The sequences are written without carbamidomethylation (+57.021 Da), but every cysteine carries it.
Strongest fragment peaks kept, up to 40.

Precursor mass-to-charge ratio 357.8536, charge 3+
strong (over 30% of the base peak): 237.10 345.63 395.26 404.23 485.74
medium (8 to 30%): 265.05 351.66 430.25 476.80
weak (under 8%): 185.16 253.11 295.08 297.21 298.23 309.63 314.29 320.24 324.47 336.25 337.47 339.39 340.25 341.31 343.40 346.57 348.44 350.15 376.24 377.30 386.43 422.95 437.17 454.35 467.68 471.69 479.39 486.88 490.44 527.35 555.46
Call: TYDHTVGIR[Label:13C(6)15N(4)]
Match confidence: secure, 99%
Modifications: a heavy SILAC label on R9
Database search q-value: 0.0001
Species: Staphylococcus aureus
Observed mass: 1070.539 Da
Residues the ladder does not order: D3-H4, V6-G7
Interpreted peaks:
ion	m/z
y1	185.16
a2	237.10
b2	265.05
y2	298.23
y7^2	404.23
y4	454.35
y8-18^2	476.80
y8^2	485.74
y5	555.46

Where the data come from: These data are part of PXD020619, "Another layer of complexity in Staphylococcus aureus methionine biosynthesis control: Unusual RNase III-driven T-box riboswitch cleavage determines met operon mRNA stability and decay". Taxon: Staphylococcus aureus subsp. aureus str. Newman. Digestion enzyme: trypsin. MS/MS fragmentation: CID. Fragment tolerance: 0.5 m/z.